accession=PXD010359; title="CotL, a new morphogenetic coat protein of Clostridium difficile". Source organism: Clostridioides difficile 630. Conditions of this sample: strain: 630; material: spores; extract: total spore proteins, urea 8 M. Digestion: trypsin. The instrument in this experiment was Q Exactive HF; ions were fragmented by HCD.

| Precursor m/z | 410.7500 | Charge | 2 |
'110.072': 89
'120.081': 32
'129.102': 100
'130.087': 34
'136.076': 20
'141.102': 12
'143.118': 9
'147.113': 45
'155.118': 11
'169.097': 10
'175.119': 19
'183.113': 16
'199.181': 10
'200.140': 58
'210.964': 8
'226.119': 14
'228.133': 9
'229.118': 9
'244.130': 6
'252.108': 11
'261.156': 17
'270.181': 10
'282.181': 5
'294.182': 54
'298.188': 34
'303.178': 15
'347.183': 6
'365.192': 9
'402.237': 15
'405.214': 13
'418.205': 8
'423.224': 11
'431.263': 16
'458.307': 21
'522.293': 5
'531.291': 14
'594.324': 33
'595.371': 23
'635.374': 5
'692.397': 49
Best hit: KGLVEFK
Certainty: 99%
Chemical formula: C39H65N9O10 | Calculated monoisotopic mass: 819.4854 Da | Mass error: +0.0 ppm | Explained intensity: 44% | Bonds covered: 6 of 6 | Protein match: ABC-type transport system, multidrug-family ATP-binding/permease (CD630_22110, Q186A1) | Residues: 500-506 | Organism: Clostridioides difficile | Measured neutral mass: 819.485 Da
Identified fragments:
120.081,imm F
129.102,y1-H2O
130.087,y1-NH3
147.113,y1
169.097,b2-NH3
270.181,GLV internal
282.181,b3-NH3
294.182,y2
402.237,p-NH3(2+)
405.214,y3-H2O
423.224,y3
522.293,y4
635.374,y5
692.397,y6